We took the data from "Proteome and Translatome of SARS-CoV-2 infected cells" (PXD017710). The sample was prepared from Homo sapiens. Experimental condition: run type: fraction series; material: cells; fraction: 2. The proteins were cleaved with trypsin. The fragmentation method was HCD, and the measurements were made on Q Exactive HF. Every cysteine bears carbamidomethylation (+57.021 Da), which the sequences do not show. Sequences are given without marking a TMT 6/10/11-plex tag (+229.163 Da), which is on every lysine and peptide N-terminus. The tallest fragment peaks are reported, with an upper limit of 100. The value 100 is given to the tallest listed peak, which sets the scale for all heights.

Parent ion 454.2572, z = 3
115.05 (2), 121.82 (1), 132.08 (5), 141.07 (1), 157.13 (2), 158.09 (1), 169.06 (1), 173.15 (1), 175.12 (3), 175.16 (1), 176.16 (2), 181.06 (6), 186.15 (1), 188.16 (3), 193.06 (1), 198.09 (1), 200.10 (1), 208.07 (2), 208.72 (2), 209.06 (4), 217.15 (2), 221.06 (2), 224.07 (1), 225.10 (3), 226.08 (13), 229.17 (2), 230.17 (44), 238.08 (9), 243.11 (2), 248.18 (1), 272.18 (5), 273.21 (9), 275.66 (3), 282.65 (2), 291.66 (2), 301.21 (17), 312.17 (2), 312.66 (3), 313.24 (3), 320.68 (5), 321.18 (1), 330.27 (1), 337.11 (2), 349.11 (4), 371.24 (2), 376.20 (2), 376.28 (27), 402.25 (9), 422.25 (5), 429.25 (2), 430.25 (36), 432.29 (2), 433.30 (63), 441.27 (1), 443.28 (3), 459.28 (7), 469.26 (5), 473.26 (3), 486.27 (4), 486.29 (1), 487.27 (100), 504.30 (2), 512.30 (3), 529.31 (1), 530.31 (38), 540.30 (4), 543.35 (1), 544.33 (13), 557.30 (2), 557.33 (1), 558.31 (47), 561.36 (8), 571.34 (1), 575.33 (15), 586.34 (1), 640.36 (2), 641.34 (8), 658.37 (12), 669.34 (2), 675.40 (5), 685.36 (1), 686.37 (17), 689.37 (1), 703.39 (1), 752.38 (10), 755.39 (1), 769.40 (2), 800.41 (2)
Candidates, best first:
1. AEGAQNQGK	99%
Backbone bonds with an ion: 8 of 8
Organism: Homo sapiens
Measured neutral mass: 1359.750 Da
Fragment matches: {"AQ internal": 200.10, "y2++": 217.15, "tag ion": 230.17, "QN internal": 243.11, "a1+": 273.21, "b1+": 301.21, "y1+": 376.28, "a2+": 402.25, "b2+": 430.25, "y2+": 433.30, "a3+": 459.28, "b3-H2O+": 469.26, "b3+": 487.27, "a4+": 530.31, "b4-H2O+": 540.30, "y3-H2O+": 543.35, "y3-NH3+": 544.33, "b4+": 558.31, "y3+": 561.36, "y4-NH3+": 658.37, "b5-NH3+": 669.34, "y4+": 675.40, "b5+": 686.37, "b6+": 800.41}